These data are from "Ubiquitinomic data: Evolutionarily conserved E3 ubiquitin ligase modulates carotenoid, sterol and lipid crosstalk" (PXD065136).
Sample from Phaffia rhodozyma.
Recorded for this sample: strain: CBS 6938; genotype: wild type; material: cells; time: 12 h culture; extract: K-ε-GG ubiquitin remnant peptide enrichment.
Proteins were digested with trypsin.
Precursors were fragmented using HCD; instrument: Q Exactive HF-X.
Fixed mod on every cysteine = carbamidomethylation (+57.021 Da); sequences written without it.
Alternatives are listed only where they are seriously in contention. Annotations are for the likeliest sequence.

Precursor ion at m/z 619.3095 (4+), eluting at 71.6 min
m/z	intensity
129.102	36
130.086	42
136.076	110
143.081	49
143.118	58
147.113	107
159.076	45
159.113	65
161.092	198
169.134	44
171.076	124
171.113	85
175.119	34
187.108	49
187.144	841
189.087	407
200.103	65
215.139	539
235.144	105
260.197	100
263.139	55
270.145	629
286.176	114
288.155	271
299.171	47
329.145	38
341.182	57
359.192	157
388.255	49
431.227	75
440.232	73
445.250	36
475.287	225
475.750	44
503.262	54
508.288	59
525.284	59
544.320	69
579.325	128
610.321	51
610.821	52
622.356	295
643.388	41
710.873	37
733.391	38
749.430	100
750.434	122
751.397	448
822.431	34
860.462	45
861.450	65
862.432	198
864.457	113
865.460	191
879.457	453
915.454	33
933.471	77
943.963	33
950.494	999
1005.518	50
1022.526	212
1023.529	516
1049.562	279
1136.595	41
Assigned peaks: 175.119 -> y1; 445.250 -> y4; 544.320 -> y5; 643.388 -> y6; 943.963 -> y15++; 263.139 -> b2; 235.144 -> a2; 136.076 -> immonium Y
Proposed peptide: VYEPVDEPHLSYCK[+114.0429]VVNVGR
How sure: 90%
Mods: a diglycine remnant of ubiquitin on K14 | Molecular formula: C109H168N30O34S | Calculated mass: 2473.2060 Da | Precursor error: +1.2 ppm | Share of listed intensity explained: 5% | Protein match: fructose-2,6-bisphosphate 2-phosphatase (A0A0F7SV45) | Position in protein: 311-330 | Observed mass: 2473.209 Da | Order taken from the database: V1-Y2, E3-V5, D6-K14, N17-G19
Likely also present: TSVAQEFSQLK (2+, m/z 619.32): 147.113 -> y1; 189.087 -> b2; 260.197 -> y2; 288.155 -> b3; 359.192 -> b4; 388.255 -> y3; 475.287 -> y4; 622.356 -> y5; 751.397 -> y6; 879.457 -> y7; 950.494 -> y8; 1049.562 -> y9; 1136.595 -> y10